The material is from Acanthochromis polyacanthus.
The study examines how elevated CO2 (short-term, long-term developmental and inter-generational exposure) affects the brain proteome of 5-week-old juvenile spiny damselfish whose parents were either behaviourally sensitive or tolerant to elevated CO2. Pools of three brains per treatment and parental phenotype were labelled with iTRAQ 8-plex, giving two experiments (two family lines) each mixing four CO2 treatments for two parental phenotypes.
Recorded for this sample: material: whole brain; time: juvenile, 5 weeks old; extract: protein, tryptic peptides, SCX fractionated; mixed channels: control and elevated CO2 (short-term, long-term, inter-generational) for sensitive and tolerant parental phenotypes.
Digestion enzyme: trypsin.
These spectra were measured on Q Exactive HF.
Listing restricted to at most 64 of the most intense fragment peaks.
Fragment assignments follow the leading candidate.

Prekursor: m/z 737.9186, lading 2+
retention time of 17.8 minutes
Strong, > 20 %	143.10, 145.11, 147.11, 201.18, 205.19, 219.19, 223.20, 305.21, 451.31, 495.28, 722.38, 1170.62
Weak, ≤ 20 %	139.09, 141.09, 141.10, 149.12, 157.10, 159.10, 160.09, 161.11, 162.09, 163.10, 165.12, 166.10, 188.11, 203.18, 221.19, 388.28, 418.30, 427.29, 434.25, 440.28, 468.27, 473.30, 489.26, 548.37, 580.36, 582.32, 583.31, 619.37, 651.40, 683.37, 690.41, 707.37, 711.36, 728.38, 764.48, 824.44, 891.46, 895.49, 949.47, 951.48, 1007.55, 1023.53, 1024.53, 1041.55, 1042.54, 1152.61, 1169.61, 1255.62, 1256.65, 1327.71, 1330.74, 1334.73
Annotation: 451.31 y1+ +K[iTRAQ8plex], 580.36 y2+ +E, 651.40 y3+ +A, 764.48 y4+ +L, 1007.55 y6+ +NE, 468.27 b1+ +[iTRAQ8plex]-Y, 582.32 b2+ +N, 711.36 b3+ +E, 824.44 b4+ +L, 895.49 b5+ +A, 1024.53 b6+ +E, 495.28 y6-H2O++, 440.28 a1+, 683.37 a3+, 305.21 whole tag
Top candidate: [iTRAQ8plex]-YNELAEK[iTRAQ8plex] (confidence 99%)
Modified residues: an iTRAQ 8-plex tag on the N-terminus and an iTRAQ 8-plex tag on K7 | Calculated monoisotopic mass: 1473.8289 Da | Error: -4.2 ppm | Matched intensity: 23% | From protein: Protein disulfide-isomerase (A0A3Q1H9U4) | Location: 397-403 | Species: Acanthochromis polyacanthus | Precursor neutral mass: 1473.823 Da | Residues whose order the peaks leave open: none